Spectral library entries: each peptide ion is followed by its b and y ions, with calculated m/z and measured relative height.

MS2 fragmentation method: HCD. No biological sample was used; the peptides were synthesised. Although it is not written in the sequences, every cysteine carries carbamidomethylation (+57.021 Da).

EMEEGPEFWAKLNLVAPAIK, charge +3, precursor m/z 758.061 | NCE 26
147.1128 3 y1
260.1969 2 y2
261.0904 19 b2
299.6998 1 y6^2
390.1329 9 b3
413.2633 1 y8^2
428.2867 24 y4
499.3239 22 y5
519.1755 4 b4
533.8528 12 y10^2
569.3713 19 y11^2
576.1970 2 b5
598.3923 31 y6
662.4110 29 y12^2
711.4763 15 y7
735.9452 19 y13^2
781.3532 1 b13^2
800.4665 5 y14^2
825.5193 22 y8
848.9929 52 y15^2
877.5036 100 y16^2
938.6033 11 y9
942.0249 44 y17^2
1006.5462 50 y18^2
1066.6982 3 y10
1072.0664 1 y19^2
1135.4401 2 b9
1137.7354 4 y11
1323.8147 2 y12

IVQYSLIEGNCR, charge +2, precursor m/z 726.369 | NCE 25
175.1190 3 y1
213.1598 37 b2
335.1496 8 y2
341.2183 80 b3
374.6740 1 y6^2
431.2160 1 y7^2
449.1925 9 y3
474.7320 1 y8^2
504.2816 17 b4
506.2140 75 y4
556.2637 1 y9^2
591.3137 15 b5
620.2930 41 y10^2
635.2566 100 y5
669.8271 7 y11^2
704.3978 17 b6
748.3406 93 y6
817.4818 10 b7
861.4247 48 y7
946.5244 6 b8
948.4567 87 y8
1003.5459 1 b9
1111.5200 83 y9
1117.5887 1 b10
1239.5786 36 y10
1338.6471 3 y11

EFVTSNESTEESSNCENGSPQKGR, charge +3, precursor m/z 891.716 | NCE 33
232.1404 38 y2
277.1183 100 b2
360.2354 23 y3
585.3467 71 y5
710.8153 15 y13^2
729.4002 27 y7
775.3366 21 y14^2
843.4431 39 y8
890.3818 35 y16^2
933.8978 42 y17^2
972.4857 18 y9
1055.4406 26 y19^2
1098.9565 49 y20^2
1149.4803 80 y21^2
1246.5593 20 y11
1420.6234 31 y13

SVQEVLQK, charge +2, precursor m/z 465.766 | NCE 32
147.1128 33 y1
187.1077 93 b2
244.1656 4 y4^2
275.1714 58 y2
315.1663 14 b3
372.7162 10 y6^2
388.2554 85 y3
422.2504 3 y7^2
444.2089 10 b4
487.3239 48 y4
543.2773 3 b5
616.3665 51 y5
656.3614 1 b6
744.4250 100 y6
843.4935 1 y7

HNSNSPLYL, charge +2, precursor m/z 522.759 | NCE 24
132.1019 12 y1
252.1091 1 b2
295.1652 34 y2
319.1381 11 b6^2
375.6801 9 b7^2
453.1841 1 b4
457.2118 8 b8^2
505.3021 5 y4
540.2161 9 b5
750.3529 100 b7
913.4163 19 b8

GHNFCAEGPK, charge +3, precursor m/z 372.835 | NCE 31
147.1128 14 y1
195.0876 58 b2
228.6031 4 b4^2
244.1656 40 y2
301.1870 100 y3
308.6185 1 b5^2
309.1306 67 b3
331.1523 1 y6^2
430.2296 43 y4
456.1990 39 b4
501.2667 80 y5
616.2296 8 b5
661.2974 10 y6
687.2668 5 b6

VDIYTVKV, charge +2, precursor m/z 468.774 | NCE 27
118.0863 97 y1
215.1026 40 b2
246.1812 46 y2
446.2973 47 y4
609.3607 68 y5
722.4447 100 y6
819.4611 47 b7
837.4716 99 y7

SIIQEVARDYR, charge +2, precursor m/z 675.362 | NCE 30
175.1190 7 y1
201.1234 6 b2
314.2074 2 b3
338.1823 100 y2
390.2116 2 y6^2
453.2092 2 y3
571.3086 1 b5
575.3042 3 y9^2
609.3104 1 y4
779.4158 1 y6
897.5153 1 b8
1012.5422 89 b9
1036.5171 3 y8
1175.6055 3 b10

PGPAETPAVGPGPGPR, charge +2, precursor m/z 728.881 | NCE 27
155.0815 7 b2
175.1190 4 y1
323.1714 14 b4
452.2140 27 b5
553.2617 26 b6
637.3416 23 y7
651.8437 42 y14^2
680.3544 17 y15^2
904.4999 100 y10
1005.5476 36 y11
1134.5902 13 y12

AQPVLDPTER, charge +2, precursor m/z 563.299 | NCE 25
175.1190 1 y1
200.1030 25 b2
297.1557 1 b3
396.2242 1 b4
463.7507 100 y8^2
502.2620 9 y4
509.3082 1 b5
527.7800 1 y9^2
617.2889 5 y5
624.3351 1 b6
730.3730 12 y6
829.4414 3 y7
926.4942 62 y8

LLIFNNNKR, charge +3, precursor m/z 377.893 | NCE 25
175.1190 4 y1
227.1754 22 b2
266.1535 1 y4^2
303.2139 2 y2
323.1750 12 y5^2
340.2595 1 b3
396.7092 75 y6^2
417.2568 3 y3
453.2512 100 y7^2
509.7932 32 y8^2
531.2997 10 y4
645.3427 44 y5
792.4111 38 y6
905.4952 1 y7